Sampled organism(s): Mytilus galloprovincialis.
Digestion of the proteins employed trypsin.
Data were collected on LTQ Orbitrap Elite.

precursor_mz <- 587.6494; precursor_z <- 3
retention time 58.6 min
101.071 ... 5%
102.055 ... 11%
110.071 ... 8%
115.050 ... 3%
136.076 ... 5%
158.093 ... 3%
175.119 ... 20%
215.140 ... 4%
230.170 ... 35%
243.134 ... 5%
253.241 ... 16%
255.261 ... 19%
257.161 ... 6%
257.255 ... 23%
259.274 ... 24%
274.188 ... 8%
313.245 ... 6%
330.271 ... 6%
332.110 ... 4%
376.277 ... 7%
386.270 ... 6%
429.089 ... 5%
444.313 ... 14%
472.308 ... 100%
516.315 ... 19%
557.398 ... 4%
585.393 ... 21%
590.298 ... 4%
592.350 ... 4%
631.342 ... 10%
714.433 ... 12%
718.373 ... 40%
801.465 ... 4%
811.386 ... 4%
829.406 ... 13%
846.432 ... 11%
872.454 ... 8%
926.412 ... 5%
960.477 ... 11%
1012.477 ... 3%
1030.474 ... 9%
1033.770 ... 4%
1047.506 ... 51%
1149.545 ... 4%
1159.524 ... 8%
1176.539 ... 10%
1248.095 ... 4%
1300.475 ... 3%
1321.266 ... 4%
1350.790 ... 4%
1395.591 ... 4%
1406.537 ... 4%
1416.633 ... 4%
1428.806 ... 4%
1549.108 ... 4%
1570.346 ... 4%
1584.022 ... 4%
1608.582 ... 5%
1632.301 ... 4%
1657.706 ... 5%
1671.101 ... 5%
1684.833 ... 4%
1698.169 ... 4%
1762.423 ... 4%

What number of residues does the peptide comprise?
13 residues.

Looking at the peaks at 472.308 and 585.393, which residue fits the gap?
The match is leucine or isoleucine (L/I): gap 113.085, residue mass 113.084.

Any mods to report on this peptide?
Yes, the peptide is modified: a TMT 6/10/11-plex tag on K2.

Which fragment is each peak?
ion	m/z
immonium Q	101.07
immonium E	102.06
y1-NH3	158.09
y1	175.12
internal-LE-CO	215.14
cleaved tag	230.17
internal-LE	243.13
y2-NH3	257.16
y2	274.19
internal-SDE	332.11
a2	444.31
b2	472.31
y4	516.32
a3	557.40
b3	585.39
y5	631.34
b4	714.43
y6	718.37
b5	801.47
y7-NH3	829.41
y7	846.43
y8	960.48
y9-NH3	1030.47
y9	1047.51
y10-NH3	1159.52
y10	1176.54

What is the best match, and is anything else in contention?
- NK[+229.1629]LESNQSDEIVR, probability 99%

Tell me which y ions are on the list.
y1, y2, y4, y5, y6, y7, y8, y9 and y10.

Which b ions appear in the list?
b2, b3, b4 and b5.

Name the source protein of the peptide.
LIM zinc-binding domain-containing protein (MGAL_10B005440, A0A8B6GV25), residues 45 to 57.

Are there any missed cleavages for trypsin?
1, located after K2.